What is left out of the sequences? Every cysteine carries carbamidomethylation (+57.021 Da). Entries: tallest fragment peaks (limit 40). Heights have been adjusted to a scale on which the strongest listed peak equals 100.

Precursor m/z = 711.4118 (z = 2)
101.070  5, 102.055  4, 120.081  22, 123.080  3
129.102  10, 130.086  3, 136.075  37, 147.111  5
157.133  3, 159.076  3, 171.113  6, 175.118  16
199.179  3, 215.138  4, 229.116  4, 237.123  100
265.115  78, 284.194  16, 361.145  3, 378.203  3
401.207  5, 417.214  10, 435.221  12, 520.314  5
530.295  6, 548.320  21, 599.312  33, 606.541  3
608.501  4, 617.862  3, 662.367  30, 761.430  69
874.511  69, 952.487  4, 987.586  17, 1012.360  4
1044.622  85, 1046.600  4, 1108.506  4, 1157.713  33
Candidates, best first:
* TYIGLIVNPLYR	99%
Elemental formula: C68H108N16O17; Precursor error: +0.9 ppm; Share of listed intensity explained: 79%; Cleavages seen: 7 of 11; From protein: Uncharacterized N-acetyltransferase YfmK (yfmK, O34536); Location: 74-85; Measured neutral mass: 1420.809 Da; Order not fixed by the main ion series: T1-Y2, P9-Y11
Fragment ions:
y1	175.12
y4	548.32
y5	662.37
y6	761.43
y8	987.59
y9	1044.62
y10	1157.71
b2	265.12
b3	378.20
b4	435.22
b8	874.51
b4-H2O	417.21
b5-H2O	530.30
a2	237.12
internal IG	171.11
Y immonium	136.08

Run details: organism=Bacillus subtilis. Recorded for this sample: strain: NCIB3610. Protease: trypsin. Instrument used: Q Exactive.